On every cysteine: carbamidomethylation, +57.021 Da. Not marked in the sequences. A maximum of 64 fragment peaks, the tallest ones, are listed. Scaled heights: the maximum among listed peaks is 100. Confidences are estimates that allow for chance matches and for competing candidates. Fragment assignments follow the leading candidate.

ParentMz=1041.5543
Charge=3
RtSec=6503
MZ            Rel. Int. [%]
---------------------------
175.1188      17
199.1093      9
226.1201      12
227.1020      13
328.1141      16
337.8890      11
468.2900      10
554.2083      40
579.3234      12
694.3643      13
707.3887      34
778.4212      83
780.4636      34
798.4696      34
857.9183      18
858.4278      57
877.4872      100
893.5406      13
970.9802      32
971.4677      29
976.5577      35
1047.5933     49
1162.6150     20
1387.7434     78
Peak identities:
175.1188 y1 +R
579.3234 y4 +QYL
707.3887 y5 +Q
778.4212 y6 +A
877.4872 y7 +V
976.5577 y8 +V
1047.5933 y9 +A
1162.6150 y10 +D
1387.7434 y12 +PQ
694.3643 y12++
857.9183 y15++ +PDD
970.9802 y17++ +PE
798.4696 b8
780.4636 b8-H2O
893.5406 b9-H2O
199.1093 internal-PE-CO
226.1201 internal-PQ
227.1020 internal-PE
328.1141 internal-PDD
554.2083 internal-PEPDD
Candidates:
* TALLSIQALLSAPEPDDPQDAVVAQQYLR - 90%
PTMs: none | Molecular formula: C138H224N36O46 | Monoisotopic mass: 3121.6295 Da | Order not shown by the fragments: T1-A8, L9-A12, P13-E14, P15-D17, P18-Q19, Q26-L28

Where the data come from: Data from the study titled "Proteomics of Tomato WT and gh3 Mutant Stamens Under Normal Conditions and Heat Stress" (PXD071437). Species sampled: Solanum lycopersicum. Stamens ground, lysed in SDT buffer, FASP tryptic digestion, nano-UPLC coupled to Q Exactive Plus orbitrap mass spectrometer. The enzyme used for digestion was trypsin.